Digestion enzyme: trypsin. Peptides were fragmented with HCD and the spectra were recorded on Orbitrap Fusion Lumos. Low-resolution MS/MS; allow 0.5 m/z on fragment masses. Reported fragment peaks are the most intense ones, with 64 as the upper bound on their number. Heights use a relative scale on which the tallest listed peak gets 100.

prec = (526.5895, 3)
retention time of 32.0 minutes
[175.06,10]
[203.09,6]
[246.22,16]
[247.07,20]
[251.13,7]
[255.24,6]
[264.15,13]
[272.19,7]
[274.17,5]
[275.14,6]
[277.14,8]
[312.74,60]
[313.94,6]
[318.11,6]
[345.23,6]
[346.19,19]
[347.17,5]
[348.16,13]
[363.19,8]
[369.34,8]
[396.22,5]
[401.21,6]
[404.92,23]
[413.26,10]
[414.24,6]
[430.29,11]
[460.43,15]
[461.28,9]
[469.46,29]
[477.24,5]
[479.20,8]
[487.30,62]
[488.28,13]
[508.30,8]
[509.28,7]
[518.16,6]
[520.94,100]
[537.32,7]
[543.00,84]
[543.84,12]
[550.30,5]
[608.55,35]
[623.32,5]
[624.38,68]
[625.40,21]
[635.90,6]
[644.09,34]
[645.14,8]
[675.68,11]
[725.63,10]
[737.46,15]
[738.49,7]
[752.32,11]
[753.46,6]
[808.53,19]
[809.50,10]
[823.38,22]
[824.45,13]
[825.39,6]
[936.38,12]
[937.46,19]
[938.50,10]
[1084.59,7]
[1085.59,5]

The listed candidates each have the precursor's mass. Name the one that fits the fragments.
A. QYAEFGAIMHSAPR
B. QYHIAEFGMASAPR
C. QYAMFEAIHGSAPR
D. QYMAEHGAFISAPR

Answer: C
Matches among the b and y ions: 8 for A, 7 for B, 18 for C and 10 for D.

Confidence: confident
Peak labels: 520.94 (p-H2O(3+)), 543.00 (y10(2+)), 624.38 (y6), 487.30 (y5), 312.74 (y6(2+)), 608.55 (y11(2+)), 644.09 (y12(2+)), 469.46 (y9(2+)), 404.92 (y8(2+)), 823.38 (b7-H2O), 625.40 (y6+i), 346.19 (b3-NH3), 937.46 (y9 or b8-NH3), 808.53 (y8), 460.43 (y9-H2O(2+)), 737.46 (y7), 488.28 (y5+i), 264.15 (a2), 824.45 (b7-H2O+i), 752.32 (b6-H2O), 430.29 (y4), 725.63 (y13(2+)), 413.26 (y4-NH3), 809.50 (y8+i), 175.06 (y1), 363.19 (b3), 369.34 (y7(2+)), 537.32 (b9-H2O(2+)), 738.49 (y7+i), 272.19 (y2), 1084.59 (y10), 753.46 (b6-H2O+i), 275.14 (b2-NH3), 345.23 (b3-H2O), 255.24 (y2-NH3), 477.24 (b4-NH3), 274.17 (b2-H2O), 623.32 (b5-H2O), 1085.59 (y10+i)